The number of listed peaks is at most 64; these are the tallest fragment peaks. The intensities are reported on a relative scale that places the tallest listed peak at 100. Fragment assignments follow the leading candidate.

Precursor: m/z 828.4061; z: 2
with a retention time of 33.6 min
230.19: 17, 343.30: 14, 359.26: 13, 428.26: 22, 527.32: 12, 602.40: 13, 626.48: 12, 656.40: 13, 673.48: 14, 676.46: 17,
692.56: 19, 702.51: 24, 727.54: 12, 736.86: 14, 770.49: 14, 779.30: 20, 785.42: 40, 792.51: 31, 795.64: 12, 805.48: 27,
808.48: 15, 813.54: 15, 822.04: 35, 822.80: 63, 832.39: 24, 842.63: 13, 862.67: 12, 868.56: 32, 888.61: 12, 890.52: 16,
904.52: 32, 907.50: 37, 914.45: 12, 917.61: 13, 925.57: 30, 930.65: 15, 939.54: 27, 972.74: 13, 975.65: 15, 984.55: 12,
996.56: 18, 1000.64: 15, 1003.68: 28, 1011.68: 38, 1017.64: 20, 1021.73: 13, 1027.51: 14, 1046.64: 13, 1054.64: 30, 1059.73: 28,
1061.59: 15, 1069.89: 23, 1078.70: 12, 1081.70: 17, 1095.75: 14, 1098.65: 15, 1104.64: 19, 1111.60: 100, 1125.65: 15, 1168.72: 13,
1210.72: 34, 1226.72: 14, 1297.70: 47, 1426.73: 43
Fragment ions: y(7) (792.51) | y(8) +D (907.50) | y(9) +F (1054.64) | y(10) +G (1111.60) | y(11) +V (1210.72) | y(12) +S (1297.70) | y(13) +E (1426.73) | b(2) +(cam)-TA (230.19) | b(3) +E (359.26) | b(6) +SVG (602.40) | b(9) +FDY (1027.51) | b(10) +A (1098.65) | y(8)-NH3 (890.52) | b(5)-H2O (527.32) | b(4)-H2O or y(4)-NH3 (428.26)
Peptide call: (cam)-TAESVGFDYALAQAR (leaning); else TAE(cam)SVGFDYALAQAR (doubtful)
The doubt is over which residue is modified.

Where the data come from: Conditions of this sample: run type: fraction series; organism: Candidatus Nanohaloarchaeum antarcticus with Halorubrum lacusprofundi (enrichment co-culture); material: cells (whole cell protein extract); extract: SDS-PAGE gel slice, in-gel trypsin digest; fraction: gel slice below 52 kDa. Digest: trypsin. The instrument was Orbitrap Fusion Lumos. Fragment tolerance: 0.5 m/z.